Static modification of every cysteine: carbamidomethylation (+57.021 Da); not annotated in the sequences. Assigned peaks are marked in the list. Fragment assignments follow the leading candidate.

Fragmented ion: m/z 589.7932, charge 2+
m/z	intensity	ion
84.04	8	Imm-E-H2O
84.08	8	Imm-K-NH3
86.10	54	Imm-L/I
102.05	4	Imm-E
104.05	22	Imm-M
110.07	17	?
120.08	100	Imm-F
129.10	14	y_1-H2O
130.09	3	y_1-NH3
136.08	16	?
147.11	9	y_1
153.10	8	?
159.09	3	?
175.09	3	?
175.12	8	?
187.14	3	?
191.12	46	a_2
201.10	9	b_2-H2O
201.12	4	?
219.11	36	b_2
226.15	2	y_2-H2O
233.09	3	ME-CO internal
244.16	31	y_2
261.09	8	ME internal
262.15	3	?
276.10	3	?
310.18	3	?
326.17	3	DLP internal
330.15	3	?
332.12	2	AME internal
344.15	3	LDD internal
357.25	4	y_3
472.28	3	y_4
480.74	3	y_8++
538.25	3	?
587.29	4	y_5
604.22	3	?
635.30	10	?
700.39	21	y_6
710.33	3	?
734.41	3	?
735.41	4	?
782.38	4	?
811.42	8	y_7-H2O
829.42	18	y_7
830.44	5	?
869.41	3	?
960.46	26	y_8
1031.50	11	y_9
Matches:
* FAMELDDLPK: 0.99
Modified residues: none; Monoisotopic mass: 1177.5689 Da; Explained intensity: 81%; Bond coverage: 9 of 9; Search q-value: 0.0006; Neutral mass: 1177.572 Da

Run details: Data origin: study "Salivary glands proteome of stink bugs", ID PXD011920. Conditions of this sample: material: salivary glands (mature females); extract: soluble protein, trypsin digest. The digestion used trypsin. Instrument used: Q Exactive Plus.